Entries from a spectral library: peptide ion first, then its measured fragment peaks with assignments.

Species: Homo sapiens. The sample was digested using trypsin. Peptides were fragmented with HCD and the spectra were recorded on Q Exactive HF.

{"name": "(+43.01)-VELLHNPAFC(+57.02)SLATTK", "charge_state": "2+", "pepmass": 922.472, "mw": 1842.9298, "mz_values": [120.08, 121.72, 129.10, 130.09, 136.08, 143.08, 147.11, 201.12, 207.09, 223.15, 224.11, 229.12, 230.15, 248.16, 251.15, 252.11, 272.12, 342.20, 349.21, 357.21, 365.19, 385.21, 385.26, 402.23, 420.25, 459.24, 476.19, 498.29, 532.78, 533.33, 564.35, 592.35, 607.34, 620.37, 635.35, 673.83, 706.39, 721.40, 732.37, 747.35, 749.39, 780.39, 830.39, 851.94, 900.97, 901.47, 914.45, 917.48, 927.45, 928.45, 998.48, 999.46, 1064.54, 1077.54, 1095.55, 1192.59, 1209.59, 1220.58, 1293.60, 1312.61, 1346.65, 1459.73, 1460.73, 1496.73], "intensity_values": [163, 54, 172, 86, 62, 297, 195, 53, 45, 52, 64, 100, 63, 246, 111, 450, 1000, 84, 309, 172, 98, 922, 49, 51, 185, 72, 50, 263, 51, 57, 48, 81, 81, 105, 293, 160, 128, 86, 45, 96, 453, 127, 53, 67, 111, 142, 50, 159, 156, 57, 107, 49, 77, 90, 1000, 48, 460, 44, 66, 56, 295, 65, 76, 65], "ion": ["immonium F", "", "y1-H2O", "y1-NH3", "", "b1", "y1", "int(SL)", "", "int(LH-CO)", "int(HN-CO)", "", "y2-H2O", "y2", "int(LH)", "int(HN)", "b2", "", "y3", "a3", "int(LHN)", "b3", "", "y4-H2O", "y4", "b8 2+", "int(PAFC(+57.02))", "b4", "b9 2+", "y5", "", "", "", "y6", "b5", "y12 2+", "", "a6", "b6-NH3", "", "b6", "y7", "", "", "", "", "", "b8", "y8", "", "", "", "b9", "y10-H2O", "y10", "", "y11", "", "b11-H2O", "", "y12", "y13", "y13 M+1", ""]}
Assignment confidence: 85%

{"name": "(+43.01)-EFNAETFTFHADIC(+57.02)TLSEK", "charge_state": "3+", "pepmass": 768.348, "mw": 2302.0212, "mz_values": [120.08, 129.10, 130.09, 136.08, 145.06, 147.11, 159.09, 173.06, 175.12, 183.15, 186.09, 191.05, 215.14, 217.10, 221.13, 231.11, 249.12, 258.15, 259.11, 261.12, 262.12, 274.12, 276.16, 320.12, 333.15, 354.11, 363.19, 373.15, 417.18, 434.16, 444.19, 476.27, 505.20, 576.29, 577.31, 587.28, 601.33, 660.81, 675.37, 711.33, 737.35, 784.87, 785.37, 797.46, 835.40, 850.43, 851.45, 854.48, 890.91, 899.92, 935.43, 941.51, 965.46, 992.46, 1028.54, 1036.50, 1065.99, 1071.55, 1133.56, 1173.56, 1184.64, 1320.62, 1347.69, 1421.66], "intensity_values": [792, 159, 123, 174, 510, 188, 88, 1000, 145, 74, 88, 191, 110, 81, 125, 199, 198, 86, 88, 100, 319, 102, 106, 110, 102, 143, 337, 123, 75, 83, 78, 75, 81, 75, 122, 196, 265, 75, 82, 102, 157, 81, 92, 125, 200, 140, 145, 91, 84, 139, 125, 85, 180, 117, 87, 366, 75, 359, 101, 345, 77, 135, 100, 144], "ion": ["immonium F", "y1-H2O", "y1-NH3", "", "a1", "y1", "", "b1", "", "", "", "", "int(TL)", "", "int(TF-CO)", "int(TF-H2O)", "int(TF)", "y2-H2O", "", "", "int(FN)", "", "y2", "b2", "int(FNA)", "", "y3", "", "", "b3", "", "y4", "", "", "y5", "y10 2+", "", "y11 2+", "", "y12 2+", "y6", "y13 2+", "y13 2+ M+1", "", "y14 2+", "y7", "", "", "y15-H2O 2+", "y15 2+", "y16 2+", "", "y8", "y17 2+", "", "y9", "y18 2+", "", "", "y10", "", "y11", "", "y12"]}
Assignment confidence: 90%

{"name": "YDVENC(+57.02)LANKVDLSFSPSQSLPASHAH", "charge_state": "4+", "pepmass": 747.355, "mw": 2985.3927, "mz_values": [120.08, 129.10, 136.08, 156.08, 157.10, 173.13, 185.09, 198.09, 201.12, 202.12, 207.11, 209.10, 216.10, 226.12, 227.11, 229.12, 233.09, 235.11, 248.16, 251.10, 254.11, 256.13, 279.10, 295.14, 296.14, 310.15, 313.15, 322.14, 341.22, 364.17, 365.19, 378.16, 382.17, 393.19, 395.17, 400.18, 436.23, 446.21, 451.21, 464.22, 469.20, 482.23, 507.21, 522.24, 566.28, 601.28, 606.27, 619.29, 641.36, 711.32, 717.31, 732.37, 734.33, 802.38, 819.41, 830.39, 847.41, 930.46, 946.48, 947.47, 1028.49, 1034.50, 1131.55, 1218.58], "intensity_values": [159, 142, 472, 131, 57, 47, 103, 43, 81, 55, 85, 51, 61, 51, 77, 58, 106, 52, 41, 185, 36, 45, 335, 86, 56, 237, 126, 37, 40, 82, 38, 74, 161, 74, 35, 111, 63, 49, 112, 256, 37, 60, 36, 71, 123, 101, 63, 1000, 36, 36, 45, 88, 68, 49, 193, 37, 121, 68, 37, 48, 38, 61, 134, 43], "ion": ["immonium F", "", "immonium Y", "y1", "int(SP-CO)", "int(LS-CO)", "int(SP)", "int(SQ-H2O)", "int(LS)", "", "int(SF-CO)", "y2-H2O", "int(SQ)", "", "y2", "int(VE)", "", "int(SF)", "", "a2", "", "int(PAS)", "b2", "int(PSQ-H2O)", "int(ASH)", "y6 2+", "int(PSQ)", "int(SFS)", "", "y3", "", "b3", "", "int(PASH)", "", "int(SPSQ)", "", "", "y4", "int(PASHA)", "", "", "b4", "y5", "y11 2+", "y6-H2O", "", "y6", "", "b12 2+", "", "y7", "", "b14-H2O 2+", "y8", "", "", "", "", "y9", "", "y10", "y11", "y12"]}
Assignment confidence: 98%